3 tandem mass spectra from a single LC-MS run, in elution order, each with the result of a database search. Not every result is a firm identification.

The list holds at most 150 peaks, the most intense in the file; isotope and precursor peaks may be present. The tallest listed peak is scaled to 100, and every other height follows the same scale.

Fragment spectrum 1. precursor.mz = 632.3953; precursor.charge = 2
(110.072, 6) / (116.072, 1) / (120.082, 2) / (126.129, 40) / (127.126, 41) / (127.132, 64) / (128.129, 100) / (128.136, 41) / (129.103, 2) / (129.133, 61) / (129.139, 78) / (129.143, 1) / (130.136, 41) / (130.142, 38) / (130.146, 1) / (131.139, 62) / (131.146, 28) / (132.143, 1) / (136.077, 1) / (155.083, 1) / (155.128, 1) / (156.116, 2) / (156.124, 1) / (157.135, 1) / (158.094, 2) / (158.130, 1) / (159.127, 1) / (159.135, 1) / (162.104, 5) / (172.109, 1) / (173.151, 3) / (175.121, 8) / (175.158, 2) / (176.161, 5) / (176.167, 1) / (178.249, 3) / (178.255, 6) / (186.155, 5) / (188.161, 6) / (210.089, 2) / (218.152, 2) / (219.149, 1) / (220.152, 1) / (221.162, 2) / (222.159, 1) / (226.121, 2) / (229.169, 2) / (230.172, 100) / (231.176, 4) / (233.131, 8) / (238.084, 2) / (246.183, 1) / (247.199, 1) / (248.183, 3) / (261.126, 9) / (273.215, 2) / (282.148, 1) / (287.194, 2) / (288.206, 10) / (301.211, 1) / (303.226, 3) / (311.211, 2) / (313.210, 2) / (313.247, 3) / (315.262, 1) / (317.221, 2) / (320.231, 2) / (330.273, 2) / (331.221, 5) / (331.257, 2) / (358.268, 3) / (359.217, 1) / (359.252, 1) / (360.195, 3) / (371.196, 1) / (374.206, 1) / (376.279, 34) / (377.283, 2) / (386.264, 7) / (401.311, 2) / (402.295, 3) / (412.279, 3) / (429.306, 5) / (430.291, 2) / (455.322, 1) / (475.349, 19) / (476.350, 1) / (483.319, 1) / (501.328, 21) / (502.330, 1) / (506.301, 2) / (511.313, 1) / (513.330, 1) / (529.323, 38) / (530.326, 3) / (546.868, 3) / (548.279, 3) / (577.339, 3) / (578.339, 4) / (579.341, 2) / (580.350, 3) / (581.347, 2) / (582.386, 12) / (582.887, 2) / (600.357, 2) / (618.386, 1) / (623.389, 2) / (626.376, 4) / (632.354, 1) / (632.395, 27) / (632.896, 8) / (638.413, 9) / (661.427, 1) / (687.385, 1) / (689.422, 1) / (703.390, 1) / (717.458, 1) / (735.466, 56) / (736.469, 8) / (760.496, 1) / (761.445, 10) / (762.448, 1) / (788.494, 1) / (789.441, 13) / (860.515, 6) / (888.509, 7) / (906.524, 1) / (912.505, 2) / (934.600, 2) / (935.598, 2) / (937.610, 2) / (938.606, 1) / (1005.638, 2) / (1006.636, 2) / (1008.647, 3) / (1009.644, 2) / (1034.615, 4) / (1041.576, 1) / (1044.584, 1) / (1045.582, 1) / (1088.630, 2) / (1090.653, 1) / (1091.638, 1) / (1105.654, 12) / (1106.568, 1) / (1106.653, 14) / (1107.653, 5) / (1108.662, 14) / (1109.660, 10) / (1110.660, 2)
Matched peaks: no assignments
Candidates, best first: unassigned

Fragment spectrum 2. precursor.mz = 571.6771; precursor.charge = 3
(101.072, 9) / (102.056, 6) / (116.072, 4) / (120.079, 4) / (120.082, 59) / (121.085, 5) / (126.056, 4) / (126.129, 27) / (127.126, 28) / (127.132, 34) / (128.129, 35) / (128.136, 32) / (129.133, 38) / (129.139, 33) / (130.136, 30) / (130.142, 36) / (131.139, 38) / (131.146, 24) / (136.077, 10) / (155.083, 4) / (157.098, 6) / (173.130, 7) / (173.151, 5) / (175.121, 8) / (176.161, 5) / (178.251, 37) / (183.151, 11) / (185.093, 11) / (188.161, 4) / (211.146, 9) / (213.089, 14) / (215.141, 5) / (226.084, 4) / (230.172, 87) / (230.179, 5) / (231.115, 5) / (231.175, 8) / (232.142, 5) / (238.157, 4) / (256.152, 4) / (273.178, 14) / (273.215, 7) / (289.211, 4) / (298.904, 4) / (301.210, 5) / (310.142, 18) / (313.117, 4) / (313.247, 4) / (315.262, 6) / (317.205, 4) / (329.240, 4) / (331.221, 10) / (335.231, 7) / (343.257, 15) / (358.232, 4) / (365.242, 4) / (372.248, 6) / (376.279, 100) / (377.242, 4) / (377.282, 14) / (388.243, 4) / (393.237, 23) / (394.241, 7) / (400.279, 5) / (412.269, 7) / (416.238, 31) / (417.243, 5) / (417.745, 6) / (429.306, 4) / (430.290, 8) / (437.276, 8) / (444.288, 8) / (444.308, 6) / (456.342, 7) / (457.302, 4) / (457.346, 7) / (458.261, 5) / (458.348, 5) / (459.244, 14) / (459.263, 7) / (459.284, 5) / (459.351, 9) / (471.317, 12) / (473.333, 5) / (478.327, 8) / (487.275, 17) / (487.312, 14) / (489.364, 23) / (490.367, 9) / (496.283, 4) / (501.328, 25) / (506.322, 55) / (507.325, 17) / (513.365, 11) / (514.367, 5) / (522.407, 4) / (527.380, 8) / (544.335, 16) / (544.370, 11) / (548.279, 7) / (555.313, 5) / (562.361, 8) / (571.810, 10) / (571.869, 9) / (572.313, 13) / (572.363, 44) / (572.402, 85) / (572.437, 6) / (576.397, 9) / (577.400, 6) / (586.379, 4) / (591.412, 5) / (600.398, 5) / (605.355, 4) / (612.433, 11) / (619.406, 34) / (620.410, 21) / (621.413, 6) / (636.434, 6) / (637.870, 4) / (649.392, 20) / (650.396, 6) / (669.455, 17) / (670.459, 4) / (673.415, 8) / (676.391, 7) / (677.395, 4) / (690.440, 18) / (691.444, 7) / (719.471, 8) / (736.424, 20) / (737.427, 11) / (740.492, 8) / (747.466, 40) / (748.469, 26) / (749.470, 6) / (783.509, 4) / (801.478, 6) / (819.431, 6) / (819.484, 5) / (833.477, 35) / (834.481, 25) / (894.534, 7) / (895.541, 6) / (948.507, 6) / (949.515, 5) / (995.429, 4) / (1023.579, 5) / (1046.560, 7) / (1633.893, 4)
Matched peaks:
mz,ion
376.279,y1
489.364,y2
576.397,y3
690.440,y4
819.484,y5
393.237,b1
506.322,b2
619.406,b3
747.466,b4
894.534,b5
1023.579,b6
673.415,y4-NH3
801.478,y5-H2O
365.242,a1
478.327,a2
591.412,a3
719.471,a4
101.072,imm Q
102.056,imm E
120.082,imm F
136.077,imm Y
230.172,cleaved tag
126.129,tag reporter
127.126,tag reporter
127.132,tag reporter
128.129,tag reporter
128.136,tag reporter
129.133,tag reporter
129.139,tag reporter
130.136,tag reporter
130.142,tag reporter
131.139,tag reporter
131.146,tag reporter
121.085,imm F iso1
231.175,cleaved tag iso1
377.282,y1 iso1
394.241,b1 iso1
490.367,y2 iso1
507.325,b2 iso1
577.400,y3 iso1
620.410,b3 iso1
621.413,b3 iso2
691.444,y4 iso1
748.469,b4 iso1
749.470,b4 iso2
895.541,b5 iso1
Candidates, best first:
#1 (+229.16)-YLLQFENSIK(+229.16) - firm
Monoisotopic mass: 1711.9915 Da
Mass error: +10.5 ppm
From protein: Abi family protein (Dhaf_4658, B8FXQ4)
Order not shown by the fragments: none

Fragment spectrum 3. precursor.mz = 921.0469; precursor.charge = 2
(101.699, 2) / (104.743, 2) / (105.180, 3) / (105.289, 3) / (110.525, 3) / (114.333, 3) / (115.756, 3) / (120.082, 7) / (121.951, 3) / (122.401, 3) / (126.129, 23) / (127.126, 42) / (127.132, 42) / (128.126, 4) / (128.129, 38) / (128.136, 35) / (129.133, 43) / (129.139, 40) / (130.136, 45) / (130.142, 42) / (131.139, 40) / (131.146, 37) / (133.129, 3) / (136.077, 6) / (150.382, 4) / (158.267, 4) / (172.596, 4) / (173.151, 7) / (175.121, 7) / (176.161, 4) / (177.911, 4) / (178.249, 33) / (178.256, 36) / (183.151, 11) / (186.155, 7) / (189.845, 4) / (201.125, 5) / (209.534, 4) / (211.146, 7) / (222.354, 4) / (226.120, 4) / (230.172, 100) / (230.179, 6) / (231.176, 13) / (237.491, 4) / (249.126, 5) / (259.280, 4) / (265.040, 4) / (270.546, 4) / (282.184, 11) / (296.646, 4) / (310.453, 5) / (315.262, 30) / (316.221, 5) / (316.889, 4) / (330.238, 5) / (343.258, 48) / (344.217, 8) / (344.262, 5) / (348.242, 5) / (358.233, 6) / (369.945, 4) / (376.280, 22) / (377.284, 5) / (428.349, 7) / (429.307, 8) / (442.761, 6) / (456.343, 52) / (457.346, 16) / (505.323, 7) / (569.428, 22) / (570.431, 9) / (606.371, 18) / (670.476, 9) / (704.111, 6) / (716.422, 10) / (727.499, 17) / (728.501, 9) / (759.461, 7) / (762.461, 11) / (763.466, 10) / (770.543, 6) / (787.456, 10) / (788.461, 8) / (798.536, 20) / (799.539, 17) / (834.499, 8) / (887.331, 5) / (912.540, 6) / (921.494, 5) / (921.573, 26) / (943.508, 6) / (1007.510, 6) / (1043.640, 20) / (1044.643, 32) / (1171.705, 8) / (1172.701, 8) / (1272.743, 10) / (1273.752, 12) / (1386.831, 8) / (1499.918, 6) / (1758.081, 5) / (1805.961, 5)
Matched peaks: no assignments
Candidates, best first: unassigned

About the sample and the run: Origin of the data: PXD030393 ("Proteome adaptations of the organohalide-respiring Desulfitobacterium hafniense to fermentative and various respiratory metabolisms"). Sample source (organism): Desulfitobacterium hafniense DCB-2. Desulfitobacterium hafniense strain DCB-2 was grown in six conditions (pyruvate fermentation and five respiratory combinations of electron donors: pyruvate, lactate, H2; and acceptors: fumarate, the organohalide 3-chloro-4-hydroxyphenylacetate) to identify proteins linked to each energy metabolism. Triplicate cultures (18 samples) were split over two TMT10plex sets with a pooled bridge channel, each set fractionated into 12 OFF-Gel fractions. Experimental condition: strain: DCB-2; material: cells; extract: OFF-Gel peptide fraction; fraction: 07. Proteins were proteolysed with trypsin. Fragmentation was carried out by HCD, with Orbitrap Fusion Lumos as the instrument.